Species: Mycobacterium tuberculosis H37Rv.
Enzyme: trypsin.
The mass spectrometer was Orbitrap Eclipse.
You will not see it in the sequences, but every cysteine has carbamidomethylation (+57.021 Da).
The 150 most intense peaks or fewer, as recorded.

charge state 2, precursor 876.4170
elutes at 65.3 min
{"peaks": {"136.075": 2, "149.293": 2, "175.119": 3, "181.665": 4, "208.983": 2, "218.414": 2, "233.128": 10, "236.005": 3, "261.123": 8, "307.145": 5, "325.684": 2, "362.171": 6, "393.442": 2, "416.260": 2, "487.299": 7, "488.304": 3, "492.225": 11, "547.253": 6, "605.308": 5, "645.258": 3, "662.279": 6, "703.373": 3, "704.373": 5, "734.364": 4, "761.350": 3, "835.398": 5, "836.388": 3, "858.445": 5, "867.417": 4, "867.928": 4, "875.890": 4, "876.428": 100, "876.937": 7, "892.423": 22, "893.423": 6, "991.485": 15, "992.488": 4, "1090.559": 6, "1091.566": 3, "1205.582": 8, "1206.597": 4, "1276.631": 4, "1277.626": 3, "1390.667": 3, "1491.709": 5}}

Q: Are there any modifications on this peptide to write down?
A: No modification to report.

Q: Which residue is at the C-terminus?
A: Lysine, symbol K.

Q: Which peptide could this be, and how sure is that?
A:
- PYTNADVVGTEIGGACK - very strong

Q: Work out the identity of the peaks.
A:
immonium Y: 136.075
a2: 233.128
b2: 261.123
y2: 307.145
b3: 362.171
y5: 492.225
b5: 547.253
y6: 605.308
b6-NH3: 645.258
b6: 662.279
b7: 761.350
y8: 835.398
prec-H2O++: 867.417
y9: 892.423
y9 isotope: 893.423
y10: 991.485
y10 isotope: 992.488
y11: 1090.559
y11 isotope: 1091.566
y12: 1205.582
y13: 1276.631
y13 isotope: 1277.626
y14: 1390.667
y15: 1491.709